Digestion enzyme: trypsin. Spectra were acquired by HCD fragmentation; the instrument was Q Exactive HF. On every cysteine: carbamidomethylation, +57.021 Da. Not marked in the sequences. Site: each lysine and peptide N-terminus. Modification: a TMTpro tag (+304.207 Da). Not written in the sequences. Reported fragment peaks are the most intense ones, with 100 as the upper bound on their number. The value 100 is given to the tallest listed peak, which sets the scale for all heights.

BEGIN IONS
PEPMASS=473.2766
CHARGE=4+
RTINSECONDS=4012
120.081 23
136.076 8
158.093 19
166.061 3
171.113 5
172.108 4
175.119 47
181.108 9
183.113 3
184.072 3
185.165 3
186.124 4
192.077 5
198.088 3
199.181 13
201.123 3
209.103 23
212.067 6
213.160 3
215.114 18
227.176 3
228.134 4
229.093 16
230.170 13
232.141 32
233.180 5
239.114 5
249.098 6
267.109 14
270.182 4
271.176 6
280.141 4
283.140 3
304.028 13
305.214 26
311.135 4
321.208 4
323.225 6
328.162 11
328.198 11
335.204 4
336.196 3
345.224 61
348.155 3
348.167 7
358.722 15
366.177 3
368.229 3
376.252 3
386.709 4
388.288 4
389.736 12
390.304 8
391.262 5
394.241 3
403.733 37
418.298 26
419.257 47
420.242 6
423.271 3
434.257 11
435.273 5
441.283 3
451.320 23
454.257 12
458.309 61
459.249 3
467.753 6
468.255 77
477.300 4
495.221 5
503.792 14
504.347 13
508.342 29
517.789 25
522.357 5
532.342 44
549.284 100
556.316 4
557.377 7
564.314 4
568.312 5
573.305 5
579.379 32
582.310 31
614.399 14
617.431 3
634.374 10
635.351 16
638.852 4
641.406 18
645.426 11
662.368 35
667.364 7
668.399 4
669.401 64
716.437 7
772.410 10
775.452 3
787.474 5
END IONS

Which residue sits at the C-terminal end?
Arginine (R).

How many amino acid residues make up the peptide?
Length: 14 residues.

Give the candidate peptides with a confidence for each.
NLHHEVELGVLLGR
Confidence in the match: secure, 99%

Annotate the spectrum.
158.093 (y1-NH3) | 171.113 (int(LG)) | 175.119 (y1) | 185.165 (int(VL-CO)) | 199.181 (int(LL-CO)) | 213.160 (int(VL)) | 215.114 (y2-NH3) | 227.176 (int(LL)) | 232.141 (y2) | 239.114 (int(HE-CO)) | 249.098 (int(HE-H2O)) | 267.109 (int(HE)) | 270.182 (int(LGV)) | 305.214 (whole tag) | 328.198 (y3-NH3) | 335.204 (b3(2+)) | 345.224 (y3) | 348.167 (int(HEV-H2O)) | 366.177 (int(HEV)) | 391.262 (a1) | 403.733 (b4(2+)) | 419.257 (b1) | 441.283 (y4-NH3) | 458.309 (y4) | 459.249 (b5-H2O(2+)) | 468.255 (b5(2+)) | 495.221 (int(HEVE)) | 504.347 (a2) | 517.789 (b6(2+)) | 532.342 (b2) | 557.377 (y5) | 573.305 (b7-H2O(2+)) | 582.310 (b7(2+)) | 614.399 (y6) | 638.852 (b8(2+)) | 641.406 (a3) | 667.364 (b9(2+)) | 669.401 (b3)

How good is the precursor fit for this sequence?
The m/z calculates to 473.2775, so the error is -1.8 ppm.

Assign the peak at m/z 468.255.
The signal at m/z 468.255 corresponds to b5(2+), namely the first 5 residues (NLHHE), charge 2+.

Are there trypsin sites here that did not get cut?
It has none.